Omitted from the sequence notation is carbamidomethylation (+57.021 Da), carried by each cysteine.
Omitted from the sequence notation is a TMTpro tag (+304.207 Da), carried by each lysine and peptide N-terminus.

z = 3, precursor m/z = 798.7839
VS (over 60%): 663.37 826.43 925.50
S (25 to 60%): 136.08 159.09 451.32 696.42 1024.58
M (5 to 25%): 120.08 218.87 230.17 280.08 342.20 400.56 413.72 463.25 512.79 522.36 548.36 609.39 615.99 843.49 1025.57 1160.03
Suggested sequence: GSVDYVVLLDWFSSAK, probability 99%
Monoisotopic mass: 2393.3128 Da
Precursor error: +7.1 ppm
Explained intensity: 78%
Order taken from the database: G1-D4, L8-W11
Labelled peaks:
| m/z | ion |
|---|---|
| 451.32 | y1 |
| 522.36 | y2 |
| 609.39 | y3 |
| 696.42 | y4 |
| 843.49 | y5 |
| 663.37 | b4 |
| 826.43 | b5 |
| 925.50 | b6 |
| 1024.58 | b7 |
| 342.20 | internal LLD |
| 120.08 | immonium F |
| 136.08 | immonium Y |
| 159.09 | immonium W |

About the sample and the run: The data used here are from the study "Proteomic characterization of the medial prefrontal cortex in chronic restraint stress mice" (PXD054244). Species: Mus musculus. Sample conditions: material: medial prefrontal cortex. Digestion was done with trypsin. Spectrometer: Orbitrap Fusion Lumos.